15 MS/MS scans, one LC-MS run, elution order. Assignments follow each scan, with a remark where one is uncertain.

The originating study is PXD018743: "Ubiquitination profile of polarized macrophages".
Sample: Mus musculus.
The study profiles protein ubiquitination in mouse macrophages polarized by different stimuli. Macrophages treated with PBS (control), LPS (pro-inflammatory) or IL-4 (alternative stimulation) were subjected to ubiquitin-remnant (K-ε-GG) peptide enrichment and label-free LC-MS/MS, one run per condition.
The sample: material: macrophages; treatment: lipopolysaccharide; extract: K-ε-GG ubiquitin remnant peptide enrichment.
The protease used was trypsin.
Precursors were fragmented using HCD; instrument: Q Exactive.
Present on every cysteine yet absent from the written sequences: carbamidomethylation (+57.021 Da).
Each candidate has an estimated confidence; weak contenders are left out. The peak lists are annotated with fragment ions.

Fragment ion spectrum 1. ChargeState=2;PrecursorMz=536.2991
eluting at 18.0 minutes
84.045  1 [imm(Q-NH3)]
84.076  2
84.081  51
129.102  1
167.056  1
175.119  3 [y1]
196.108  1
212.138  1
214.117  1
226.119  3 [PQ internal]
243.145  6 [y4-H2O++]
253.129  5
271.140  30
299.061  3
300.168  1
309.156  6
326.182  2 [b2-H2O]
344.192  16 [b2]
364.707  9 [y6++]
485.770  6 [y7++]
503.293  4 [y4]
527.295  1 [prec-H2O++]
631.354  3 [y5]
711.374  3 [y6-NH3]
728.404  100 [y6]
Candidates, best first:
- TK(gg)PQSIQR (high)
Calculated mass: 1070.5833 Da
Intensity explained: 60%
Neutral mass: 1070.584 Da

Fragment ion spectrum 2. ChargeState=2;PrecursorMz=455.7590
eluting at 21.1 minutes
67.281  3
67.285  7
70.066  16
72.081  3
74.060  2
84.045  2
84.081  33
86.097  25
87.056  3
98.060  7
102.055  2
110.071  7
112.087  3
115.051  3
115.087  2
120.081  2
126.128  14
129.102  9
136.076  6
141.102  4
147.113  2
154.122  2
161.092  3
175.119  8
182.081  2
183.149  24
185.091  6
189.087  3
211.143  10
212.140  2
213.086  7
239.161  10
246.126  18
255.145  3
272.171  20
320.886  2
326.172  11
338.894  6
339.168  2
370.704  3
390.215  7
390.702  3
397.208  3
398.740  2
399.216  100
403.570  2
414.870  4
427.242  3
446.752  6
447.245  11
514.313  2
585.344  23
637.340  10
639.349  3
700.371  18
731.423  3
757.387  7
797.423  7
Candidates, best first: no confident match
Neutral mass: 909.503 Da

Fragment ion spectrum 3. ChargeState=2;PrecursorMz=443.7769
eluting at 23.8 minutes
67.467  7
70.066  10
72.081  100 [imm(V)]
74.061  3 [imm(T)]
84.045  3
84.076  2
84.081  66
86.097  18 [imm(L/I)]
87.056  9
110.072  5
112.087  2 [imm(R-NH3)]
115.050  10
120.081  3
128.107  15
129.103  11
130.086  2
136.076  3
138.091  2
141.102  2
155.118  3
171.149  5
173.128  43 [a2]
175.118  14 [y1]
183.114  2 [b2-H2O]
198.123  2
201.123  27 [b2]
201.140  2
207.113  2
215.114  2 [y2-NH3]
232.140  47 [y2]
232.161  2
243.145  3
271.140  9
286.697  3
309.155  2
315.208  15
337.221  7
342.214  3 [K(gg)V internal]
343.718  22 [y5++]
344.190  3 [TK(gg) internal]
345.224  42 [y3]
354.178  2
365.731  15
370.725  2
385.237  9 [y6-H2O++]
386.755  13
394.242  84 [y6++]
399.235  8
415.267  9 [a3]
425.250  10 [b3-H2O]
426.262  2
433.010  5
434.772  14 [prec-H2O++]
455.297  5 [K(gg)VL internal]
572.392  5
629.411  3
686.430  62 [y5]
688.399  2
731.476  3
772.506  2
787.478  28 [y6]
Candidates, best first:
- VTK(gg)VLGR (moderate)
Neutral mass: 885.539 Da

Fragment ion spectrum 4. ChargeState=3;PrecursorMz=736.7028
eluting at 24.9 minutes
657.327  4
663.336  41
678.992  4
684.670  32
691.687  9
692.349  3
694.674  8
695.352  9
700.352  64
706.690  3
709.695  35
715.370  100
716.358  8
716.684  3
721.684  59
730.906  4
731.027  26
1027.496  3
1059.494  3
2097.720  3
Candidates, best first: not identified
Neutral mass: 2207.087 Da

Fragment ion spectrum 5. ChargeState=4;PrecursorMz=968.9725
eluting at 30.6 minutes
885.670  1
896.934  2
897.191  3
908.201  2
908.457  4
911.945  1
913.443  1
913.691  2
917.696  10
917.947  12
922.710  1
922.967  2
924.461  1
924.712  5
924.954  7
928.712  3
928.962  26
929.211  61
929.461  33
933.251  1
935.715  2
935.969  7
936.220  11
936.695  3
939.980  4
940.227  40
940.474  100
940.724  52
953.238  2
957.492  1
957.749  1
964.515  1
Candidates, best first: not identified
Neutral mass: 3871.861 Da

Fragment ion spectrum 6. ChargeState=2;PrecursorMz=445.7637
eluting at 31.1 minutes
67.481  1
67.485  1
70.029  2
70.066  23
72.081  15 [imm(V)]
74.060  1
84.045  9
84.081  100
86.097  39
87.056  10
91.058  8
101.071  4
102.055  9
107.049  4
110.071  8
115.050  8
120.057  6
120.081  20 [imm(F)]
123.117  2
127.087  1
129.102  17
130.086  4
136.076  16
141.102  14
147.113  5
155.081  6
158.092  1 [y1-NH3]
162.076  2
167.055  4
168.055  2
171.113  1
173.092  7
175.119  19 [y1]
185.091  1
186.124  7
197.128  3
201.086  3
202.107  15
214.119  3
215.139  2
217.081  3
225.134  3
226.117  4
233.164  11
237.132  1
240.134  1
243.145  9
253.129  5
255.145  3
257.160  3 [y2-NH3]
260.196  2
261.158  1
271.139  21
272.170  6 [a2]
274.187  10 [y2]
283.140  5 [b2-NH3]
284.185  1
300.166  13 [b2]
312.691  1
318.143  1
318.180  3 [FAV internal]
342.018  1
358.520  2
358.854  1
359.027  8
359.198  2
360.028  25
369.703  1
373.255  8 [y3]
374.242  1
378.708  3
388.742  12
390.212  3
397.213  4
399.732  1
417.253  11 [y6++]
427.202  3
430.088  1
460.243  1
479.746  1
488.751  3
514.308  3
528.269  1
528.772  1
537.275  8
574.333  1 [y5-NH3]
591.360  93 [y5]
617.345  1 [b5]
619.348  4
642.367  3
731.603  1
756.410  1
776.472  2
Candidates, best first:
- GK(gg)FAVVR (moderate)
Neutral mass: 889.513 Da

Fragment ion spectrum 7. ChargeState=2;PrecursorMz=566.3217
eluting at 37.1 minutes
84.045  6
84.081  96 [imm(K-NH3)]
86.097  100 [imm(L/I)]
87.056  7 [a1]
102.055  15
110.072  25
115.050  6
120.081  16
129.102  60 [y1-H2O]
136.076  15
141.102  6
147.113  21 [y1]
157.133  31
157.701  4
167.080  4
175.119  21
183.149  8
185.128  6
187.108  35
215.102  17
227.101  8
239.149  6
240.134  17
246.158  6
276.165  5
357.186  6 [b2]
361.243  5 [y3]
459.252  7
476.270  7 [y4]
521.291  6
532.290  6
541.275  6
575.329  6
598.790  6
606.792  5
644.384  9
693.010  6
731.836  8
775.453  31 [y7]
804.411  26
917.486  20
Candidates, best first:
- NK(gg)SLVDTIK (high)
Calculated mass: 1130.6295 Da
Intensity explained: 48%
Neutral mass: 1130.629 Da

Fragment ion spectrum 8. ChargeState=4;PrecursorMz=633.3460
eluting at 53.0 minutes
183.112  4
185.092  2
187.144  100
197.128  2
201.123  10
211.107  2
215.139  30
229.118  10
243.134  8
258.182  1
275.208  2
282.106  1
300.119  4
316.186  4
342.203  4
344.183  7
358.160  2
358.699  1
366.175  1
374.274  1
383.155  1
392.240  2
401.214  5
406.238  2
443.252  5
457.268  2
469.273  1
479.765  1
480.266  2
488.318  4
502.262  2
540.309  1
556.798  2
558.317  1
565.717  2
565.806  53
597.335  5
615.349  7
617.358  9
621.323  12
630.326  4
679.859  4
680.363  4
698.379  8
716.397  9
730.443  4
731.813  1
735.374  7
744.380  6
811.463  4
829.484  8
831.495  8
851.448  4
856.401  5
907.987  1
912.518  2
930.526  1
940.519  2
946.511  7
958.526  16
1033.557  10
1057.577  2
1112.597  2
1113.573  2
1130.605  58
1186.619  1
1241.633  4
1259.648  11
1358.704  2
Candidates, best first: no confident match
Neutral mass: 2529.355 Da

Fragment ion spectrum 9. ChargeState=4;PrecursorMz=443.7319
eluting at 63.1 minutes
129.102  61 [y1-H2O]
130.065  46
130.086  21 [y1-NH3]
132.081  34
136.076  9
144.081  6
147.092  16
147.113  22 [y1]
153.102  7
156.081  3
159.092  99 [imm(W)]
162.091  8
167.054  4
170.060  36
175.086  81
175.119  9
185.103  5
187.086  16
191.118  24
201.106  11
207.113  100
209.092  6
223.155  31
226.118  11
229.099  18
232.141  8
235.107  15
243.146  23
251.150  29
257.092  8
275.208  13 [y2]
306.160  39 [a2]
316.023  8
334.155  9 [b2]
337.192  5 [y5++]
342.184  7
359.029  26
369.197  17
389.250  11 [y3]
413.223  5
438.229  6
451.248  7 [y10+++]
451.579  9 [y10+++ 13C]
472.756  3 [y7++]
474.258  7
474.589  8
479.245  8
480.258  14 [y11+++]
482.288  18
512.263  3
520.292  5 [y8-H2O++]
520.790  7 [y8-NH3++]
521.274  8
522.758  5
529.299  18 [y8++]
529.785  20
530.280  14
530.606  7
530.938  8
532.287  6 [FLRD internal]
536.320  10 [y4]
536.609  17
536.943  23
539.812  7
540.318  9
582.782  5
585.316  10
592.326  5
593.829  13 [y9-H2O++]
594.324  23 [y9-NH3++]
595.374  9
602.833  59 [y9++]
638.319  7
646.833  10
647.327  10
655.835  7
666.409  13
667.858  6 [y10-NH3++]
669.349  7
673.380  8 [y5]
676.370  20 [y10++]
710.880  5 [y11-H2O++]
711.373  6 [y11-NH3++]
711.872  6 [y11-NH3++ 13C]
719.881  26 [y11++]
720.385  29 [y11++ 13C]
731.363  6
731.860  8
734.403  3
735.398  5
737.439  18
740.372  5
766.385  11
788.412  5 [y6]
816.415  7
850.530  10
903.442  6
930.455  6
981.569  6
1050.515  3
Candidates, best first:
- FWSFFLRDHFNKK (very high)
Calculated mass: 1770.8994 Da
Intensity explained: 37%
Neutral mass: 1770.898 Da

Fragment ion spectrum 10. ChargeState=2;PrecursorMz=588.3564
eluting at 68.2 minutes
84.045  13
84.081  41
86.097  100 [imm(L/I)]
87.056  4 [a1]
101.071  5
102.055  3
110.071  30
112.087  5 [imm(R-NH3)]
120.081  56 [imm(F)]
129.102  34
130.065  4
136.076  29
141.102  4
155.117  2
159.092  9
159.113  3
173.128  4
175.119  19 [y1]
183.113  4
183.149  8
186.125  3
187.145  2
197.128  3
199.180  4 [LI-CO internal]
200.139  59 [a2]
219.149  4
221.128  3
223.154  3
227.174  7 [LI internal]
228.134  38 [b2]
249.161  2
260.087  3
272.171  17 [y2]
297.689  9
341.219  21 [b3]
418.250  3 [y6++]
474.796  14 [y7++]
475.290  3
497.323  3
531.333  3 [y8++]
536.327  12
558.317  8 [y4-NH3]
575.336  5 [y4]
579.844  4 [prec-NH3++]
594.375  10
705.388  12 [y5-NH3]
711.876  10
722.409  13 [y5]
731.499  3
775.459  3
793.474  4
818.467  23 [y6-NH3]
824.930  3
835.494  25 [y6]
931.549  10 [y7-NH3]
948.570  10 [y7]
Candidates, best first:
- NLILFFRPR (very high)
Calculated mass: 1174.6975 Da
Intensity explained: 62%
Neutral mass: 1174.698 Da

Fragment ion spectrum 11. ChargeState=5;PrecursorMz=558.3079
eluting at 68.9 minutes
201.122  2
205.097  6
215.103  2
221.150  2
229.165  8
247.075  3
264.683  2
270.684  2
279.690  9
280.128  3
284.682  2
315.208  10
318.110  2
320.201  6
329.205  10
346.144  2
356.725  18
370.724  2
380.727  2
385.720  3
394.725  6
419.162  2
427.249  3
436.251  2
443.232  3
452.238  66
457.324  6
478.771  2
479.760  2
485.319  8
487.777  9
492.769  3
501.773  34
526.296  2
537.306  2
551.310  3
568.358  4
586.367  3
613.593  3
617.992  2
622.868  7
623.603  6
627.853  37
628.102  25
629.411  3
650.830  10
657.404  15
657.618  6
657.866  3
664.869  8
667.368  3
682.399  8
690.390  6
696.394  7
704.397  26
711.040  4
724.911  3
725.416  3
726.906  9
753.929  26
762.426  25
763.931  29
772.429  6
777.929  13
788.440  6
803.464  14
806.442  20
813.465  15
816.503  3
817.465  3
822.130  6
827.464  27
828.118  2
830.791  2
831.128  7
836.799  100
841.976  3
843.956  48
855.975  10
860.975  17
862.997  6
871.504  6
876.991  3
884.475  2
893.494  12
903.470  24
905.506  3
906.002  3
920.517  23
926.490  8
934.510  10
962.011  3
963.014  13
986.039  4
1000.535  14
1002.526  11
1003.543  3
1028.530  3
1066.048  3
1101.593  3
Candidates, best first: unassigned
Neutral mass: 2786.503 Da

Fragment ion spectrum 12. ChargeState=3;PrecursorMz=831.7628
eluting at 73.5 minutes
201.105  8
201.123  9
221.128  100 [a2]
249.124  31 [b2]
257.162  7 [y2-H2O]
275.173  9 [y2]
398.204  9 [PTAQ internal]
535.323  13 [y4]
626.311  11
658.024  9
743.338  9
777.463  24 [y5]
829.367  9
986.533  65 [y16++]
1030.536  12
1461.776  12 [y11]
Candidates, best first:
- TFWSPTAQLDAQQEIK(gg)LFQK (high)
Calculated mass: 2492.2700 Da
Intensity explained: 81%
Neutral mass: 2492.267 Da

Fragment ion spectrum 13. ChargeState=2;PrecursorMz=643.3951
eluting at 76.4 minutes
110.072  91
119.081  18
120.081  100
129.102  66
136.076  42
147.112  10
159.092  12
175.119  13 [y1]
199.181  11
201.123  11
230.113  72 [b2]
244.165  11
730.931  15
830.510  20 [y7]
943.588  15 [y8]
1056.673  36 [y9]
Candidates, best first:
- TQLIQLSTLLR (high)
Calculated mass: 1284.7765 Da
Intensity explained: 29%
Neutral mass: 1284.776 Da

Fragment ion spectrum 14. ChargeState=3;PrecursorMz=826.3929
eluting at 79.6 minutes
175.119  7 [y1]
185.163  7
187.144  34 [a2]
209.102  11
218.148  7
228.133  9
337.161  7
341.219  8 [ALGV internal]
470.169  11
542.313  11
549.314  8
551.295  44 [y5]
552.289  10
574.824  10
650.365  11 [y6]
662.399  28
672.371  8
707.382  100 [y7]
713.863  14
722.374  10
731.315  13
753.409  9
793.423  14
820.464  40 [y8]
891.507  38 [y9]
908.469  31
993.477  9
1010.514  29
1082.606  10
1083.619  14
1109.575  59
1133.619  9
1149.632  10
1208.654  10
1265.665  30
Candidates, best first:
- LTDSQNFDEYMK(gg)ALGVGFATR (high)
Calculated mass: 2476.1693 Da
Intensity explained: 41%
Neutral mass: 2476.157 Da

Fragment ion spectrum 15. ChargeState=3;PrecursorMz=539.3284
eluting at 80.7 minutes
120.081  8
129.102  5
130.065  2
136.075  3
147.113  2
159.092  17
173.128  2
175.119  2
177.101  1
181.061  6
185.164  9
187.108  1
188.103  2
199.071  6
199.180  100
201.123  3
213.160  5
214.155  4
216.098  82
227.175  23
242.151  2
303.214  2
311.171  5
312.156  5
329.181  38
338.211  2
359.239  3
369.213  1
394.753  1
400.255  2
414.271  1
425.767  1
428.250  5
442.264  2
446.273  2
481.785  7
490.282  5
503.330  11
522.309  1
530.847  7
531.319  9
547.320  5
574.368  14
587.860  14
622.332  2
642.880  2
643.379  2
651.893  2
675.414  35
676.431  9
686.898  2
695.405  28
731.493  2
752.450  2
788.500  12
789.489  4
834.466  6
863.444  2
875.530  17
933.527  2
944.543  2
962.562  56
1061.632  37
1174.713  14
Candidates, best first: not identified
Neutral mass: 1614.963 Da